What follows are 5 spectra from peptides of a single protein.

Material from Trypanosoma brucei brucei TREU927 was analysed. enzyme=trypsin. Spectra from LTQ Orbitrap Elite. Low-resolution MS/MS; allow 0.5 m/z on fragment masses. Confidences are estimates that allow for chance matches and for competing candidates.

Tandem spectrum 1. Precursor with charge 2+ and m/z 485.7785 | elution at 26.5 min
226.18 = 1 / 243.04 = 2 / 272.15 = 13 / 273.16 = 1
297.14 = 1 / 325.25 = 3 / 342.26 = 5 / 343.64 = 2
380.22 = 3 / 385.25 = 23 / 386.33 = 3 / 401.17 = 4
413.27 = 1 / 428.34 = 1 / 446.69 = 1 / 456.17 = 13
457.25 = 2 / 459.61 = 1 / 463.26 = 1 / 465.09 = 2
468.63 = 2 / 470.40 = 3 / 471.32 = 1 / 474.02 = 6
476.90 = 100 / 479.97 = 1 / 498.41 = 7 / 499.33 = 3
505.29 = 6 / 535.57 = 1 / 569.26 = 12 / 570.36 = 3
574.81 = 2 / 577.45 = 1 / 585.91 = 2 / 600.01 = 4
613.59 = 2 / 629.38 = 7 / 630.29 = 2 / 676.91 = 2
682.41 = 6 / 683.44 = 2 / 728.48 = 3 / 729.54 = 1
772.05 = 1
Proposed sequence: QNVMLLPR
Conf.: firm
Peaks accounted for: 272.15 is y2; 385.25 is y3; 498.41 is y4; 629.38 is y5; 728.48 is y6; 243.04 is b2; 342.26 is b3; 325.25 is b3-NH3; 456.17 is b4-NH3; 569.26 is b5-NH3; 682.41 is b6-NH3; 476.90 is prec-H2O++; 386.33 is y3 iso1; 457.25 is b4-NH3 iso1; 499.33 is y4 iso1; 570.36 is b5-NH3 iso1; 630.29 is y5 iso1; 683.44 is b6-NH3 iso1; 729.54 is y6 iso1

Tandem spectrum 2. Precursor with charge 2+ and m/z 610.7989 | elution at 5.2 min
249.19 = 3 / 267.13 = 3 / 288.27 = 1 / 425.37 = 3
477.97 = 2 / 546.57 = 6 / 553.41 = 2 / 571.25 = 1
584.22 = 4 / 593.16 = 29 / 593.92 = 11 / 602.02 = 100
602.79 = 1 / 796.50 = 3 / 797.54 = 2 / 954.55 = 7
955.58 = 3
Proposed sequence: EHGTGWQHLR
Conf.: firm
Peaks accounted for: 288.27 is y2; 425.37 is y3; 553.41 is y4; 954.55 is y8; 546.57 is y9++; 267.13 is b2; 249.19 is b2-H2O; 602.02 is prec-H2O++; 955.58 is y8 iso1

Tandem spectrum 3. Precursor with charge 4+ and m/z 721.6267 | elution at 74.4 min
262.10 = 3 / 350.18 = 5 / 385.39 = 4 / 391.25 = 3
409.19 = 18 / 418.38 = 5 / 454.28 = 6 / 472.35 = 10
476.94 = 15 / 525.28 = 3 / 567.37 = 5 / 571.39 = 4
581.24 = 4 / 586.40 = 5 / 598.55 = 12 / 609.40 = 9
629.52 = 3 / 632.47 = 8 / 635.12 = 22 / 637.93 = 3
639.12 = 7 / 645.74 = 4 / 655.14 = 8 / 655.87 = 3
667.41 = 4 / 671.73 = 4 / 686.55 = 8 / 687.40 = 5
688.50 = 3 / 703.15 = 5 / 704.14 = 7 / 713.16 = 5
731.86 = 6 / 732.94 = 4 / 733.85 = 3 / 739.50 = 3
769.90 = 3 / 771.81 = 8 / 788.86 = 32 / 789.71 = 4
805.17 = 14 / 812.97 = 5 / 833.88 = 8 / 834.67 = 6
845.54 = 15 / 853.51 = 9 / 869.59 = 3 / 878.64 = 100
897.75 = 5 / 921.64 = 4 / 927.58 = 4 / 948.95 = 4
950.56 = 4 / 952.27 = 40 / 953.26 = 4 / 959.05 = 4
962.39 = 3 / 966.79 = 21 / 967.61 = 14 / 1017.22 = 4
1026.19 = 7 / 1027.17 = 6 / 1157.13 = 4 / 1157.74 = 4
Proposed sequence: RGPSGLGNNVNELIDAWKEFDVSPLR
Conf.: firm
Peaks accounted for: 385.39 is y3; 472.35 is y4; 571.39 is y5; 686.55 is y6; 788.86 is y13++; 966.79 is y16++; 739.50 is b8; 853.51 is b9; 476.94 is b10++; 598.55 is b12++; 655.14 is b13++; 897.75 is b17++; 1026.19 is b19++; 1157.13 is b21++; 771.81 is b21+++; 952.27 is b10 or b18-H2O++

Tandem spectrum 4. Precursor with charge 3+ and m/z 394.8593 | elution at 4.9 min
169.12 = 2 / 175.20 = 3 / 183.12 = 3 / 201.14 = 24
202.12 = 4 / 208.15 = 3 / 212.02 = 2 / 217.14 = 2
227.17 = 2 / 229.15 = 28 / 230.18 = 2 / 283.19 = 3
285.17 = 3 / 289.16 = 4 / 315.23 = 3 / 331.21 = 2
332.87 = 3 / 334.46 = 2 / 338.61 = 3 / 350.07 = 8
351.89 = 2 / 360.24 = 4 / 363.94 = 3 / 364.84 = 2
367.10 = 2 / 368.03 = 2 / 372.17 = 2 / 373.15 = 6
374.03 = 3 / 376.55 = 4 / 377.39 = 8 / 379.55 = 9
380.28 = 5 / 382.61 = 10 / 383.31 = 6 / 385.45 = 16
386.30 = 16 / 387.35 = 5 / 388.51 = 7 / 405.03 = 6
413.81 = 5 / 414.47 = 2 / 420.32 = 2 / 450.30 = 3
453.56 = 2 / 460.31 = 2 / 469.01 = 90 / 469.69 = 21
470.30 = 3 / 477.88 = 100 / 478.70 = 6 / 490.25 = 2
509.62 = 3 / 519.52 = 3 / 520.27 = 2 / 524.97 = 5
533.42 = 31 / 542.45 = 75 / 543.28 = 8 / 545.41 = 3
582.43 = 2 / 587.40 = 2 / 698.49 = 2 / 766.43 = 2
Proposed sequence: VEQQAHWER
Conf.: good
Peaks accounted for: 175.20 is y1; 490.25 is y3; 477.88 is y7++; 542.45 is y8++; 229.15 is b2; 469.01 is y7-H2O++; 533.42 is y8-H2O++; 201.14 is a2

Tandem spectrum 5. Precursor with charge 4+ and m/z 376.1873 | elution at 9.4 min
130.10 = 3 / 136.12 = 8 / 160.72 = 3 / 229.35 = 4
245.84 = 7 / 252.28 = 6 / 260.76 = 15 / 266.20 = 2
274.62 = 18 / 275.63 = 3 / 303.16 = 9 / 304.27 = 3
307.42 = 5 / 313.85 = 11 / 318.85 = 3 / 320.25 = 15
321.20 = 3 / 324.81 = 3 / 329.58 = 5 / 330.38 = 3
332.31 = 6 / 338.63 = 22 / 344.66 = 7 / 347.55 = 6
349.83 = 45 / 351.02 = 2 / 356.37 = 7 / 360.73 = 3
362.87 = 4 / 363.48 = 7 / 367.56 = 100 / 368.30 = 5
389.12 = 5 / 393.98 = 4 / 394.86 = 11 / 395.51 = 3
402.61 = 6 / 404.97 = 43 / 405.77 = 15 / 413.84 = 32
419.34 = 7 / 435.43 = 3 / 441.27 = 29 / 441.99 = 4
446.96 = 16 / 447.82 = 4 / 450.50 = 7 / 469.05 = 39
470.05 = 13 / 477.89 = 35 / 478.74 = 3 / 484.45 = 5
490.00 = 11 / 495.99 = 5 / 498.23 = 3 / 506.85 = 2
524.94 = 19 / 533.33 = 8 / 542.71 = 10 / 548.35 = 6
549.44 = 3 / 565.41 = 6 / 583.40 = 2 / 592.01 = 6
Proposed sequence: YRVEQQAHWER
Conf.: firm
Peaks accounted for: 490.00 is y3; 349.83 is y5++; 413.84 is y6++; 477.89 is y7++; 542.71 is y8++; 446.96 is y10+++; 320.25 is b2; 419.34 is b3; 548.35 is b4; 274.62 is b4++; 338.63 is b5++; 533.33 is y8-H2O++; 303.16 is b2-NH3; 136.12 is imm(Y); 549.44 is b4 iso1

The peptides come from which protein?
Uncharacterized protein (Tb11.01.1930, Q383R2).

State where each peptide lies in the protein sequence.
YRVEQQAHWER (49-59), VEQQAHWER (51-59), EHGTGWQHLR (72-81), QNVMLLPR (87-94), RGPSGLGNNVNELIDAWKEFDVSPLR (182-207).

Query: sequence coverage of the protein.
26% (55 of 213 residues).